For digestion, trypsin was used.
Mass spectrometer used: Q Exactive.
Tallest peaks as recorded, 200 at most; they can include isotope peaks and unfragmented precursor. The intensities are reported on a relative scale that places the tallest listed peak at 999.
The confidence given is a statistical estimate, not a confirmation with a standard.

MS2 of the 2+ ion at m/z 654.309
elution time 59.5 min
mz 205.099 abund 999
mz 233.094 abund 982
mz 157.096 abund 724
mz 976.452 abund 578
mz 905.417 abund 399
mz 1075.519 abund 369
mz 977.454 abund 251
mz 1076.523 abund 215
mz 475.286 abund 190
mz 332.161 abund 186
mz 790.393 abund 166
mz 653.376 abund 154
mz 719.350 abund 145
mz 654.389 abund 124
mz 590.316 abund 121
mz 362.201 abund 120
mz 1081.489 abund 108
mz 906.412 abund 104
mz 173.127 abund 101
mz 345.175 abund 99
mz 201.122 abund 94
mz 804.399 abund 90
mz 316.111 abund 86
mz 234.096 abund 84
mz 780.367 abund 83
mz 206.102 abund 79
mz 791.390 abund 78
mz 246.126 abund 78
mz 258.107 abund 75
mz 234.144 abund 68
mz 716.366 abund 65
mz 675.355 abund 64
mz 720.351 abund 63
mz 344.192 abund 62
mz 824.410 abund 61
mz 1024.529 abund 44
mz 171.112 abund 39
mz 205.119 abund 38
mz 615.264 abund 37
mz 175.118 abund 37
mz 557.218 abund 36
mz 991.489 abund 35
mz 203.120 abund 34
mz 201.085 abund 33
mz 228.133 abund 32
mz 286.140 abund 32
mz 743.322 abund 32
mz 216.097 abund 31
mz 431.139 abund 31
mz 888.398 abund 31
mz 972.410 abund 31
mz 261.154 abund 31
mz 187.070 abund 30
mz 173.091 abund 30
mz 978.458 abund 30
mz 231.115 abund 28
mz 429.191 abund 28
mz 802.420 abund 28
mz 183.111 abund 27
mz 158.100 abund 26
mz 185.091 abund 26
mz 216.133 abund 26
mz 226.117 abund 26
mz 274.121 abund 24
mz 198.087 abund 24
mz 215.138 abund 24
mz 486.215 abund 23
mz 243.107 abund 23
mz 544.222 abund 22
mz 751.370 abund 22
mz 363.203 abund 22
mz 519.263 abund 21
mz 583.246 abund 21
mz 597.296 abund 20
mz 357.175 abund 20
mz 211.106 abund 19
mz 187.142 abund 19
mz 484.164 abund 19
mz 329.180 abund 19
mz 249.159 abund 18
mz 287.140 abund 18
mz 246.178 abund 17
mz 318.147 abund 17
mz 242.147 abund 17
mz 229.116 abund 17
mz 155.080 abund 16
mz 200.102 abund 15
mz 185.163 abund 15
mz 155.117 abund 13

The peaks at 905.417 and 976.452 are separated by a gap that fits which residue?
Here the gap is 71.035, a match for alanine (A) with its residue mass of 71.037.

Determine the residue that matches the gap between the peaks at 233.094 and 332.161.
For a gap of 99.067, the match is valine (V), with residue mass 99.068.

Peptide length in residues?
12 residues long.

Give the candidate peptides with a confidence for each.
TMVADAEDLQSK, probability 99%

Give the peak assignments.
{"205.099": "a(2)", "233.094": "b(2)", "976.452": "y(9)", "905.417": "y(8)", "1075.519": "y(10)", "977.454": "y(9) M+1", "1076.523": "y(10) M+1", "475.286": "y(4)", "332.161": "b(3)", "790.393": "y(7)", "719.350": "y(6)", "590.316": "y(5)", "362.201": "y(3)", "906.412": "y(8) M+1", "345.175": "y(3)-NH3", "201.122": "int(DL-CO)", "316.111": "int(DAE)", "234.096": "b(2) M+1", "206.102": "a(2) M+1", "791.390": "y(7) M+1", "258.107": "int(ADA)", "234.144": "y(2)", "720.351": "y(6) M+1", "344.192": "y(3)-H2O", "171.112": "int(VA)", "203.120": "int(MV-CO)", "201.085": "int(AE)", "286.140": "int(VAD)", "216.097": "int(QS)", "431.139": "int(DAED)", "888.398": "y(8)-NH3", "187.070": "int(AD)", "173.091": "int(AE-CO)", "978.458": "y(9) M+2", "231.115": "int(MV)", "216.133": "y(2)-H2O", "198.087": "int(QS-H2O)", "486.215": "int(EDLQ)", "363.203": "y(3) M+1", "357.175": "int(DLQ)", "329.180": "int(LQS)", "242.147": "int(LQ)", "229.116": "int(DL)"}